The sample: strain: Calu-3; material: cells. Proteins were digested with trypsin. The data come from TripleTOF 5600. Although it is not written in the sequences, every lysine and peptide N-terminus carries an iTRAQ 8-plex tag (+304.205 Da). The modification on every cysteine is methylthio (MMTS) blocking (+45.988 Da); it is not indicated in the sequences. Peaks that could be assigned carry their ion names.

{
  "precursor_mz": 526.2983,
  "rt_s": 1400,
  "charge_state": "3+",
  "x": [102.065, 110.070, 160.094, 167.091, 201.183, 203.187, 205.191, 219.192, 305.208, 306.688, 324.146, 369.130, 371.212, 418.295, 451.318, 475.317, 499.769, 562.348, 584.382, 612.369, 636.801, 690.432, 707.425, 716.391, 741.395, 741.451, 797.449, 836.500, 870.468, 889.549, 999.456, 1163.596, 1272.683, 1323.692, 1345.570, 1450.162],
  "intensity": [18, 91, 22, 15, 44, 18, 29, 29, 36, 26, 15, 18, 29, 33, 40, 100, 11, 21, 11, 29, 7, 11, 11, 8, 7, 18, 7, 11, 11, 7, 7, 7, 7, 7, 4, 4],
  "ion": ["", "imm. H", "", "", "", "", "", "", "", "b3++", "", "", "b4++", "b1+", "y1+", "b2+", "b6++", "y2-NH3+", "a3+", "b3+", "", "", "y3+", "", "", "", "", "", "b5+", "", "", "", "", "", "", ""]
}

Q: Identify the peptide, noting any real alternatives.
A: LGHEEQQK (99%)

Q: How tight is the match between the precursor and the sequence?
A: m/z (calc) = 526.3016; error = -6.3 ppm.

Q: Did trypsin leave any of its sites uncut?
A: No.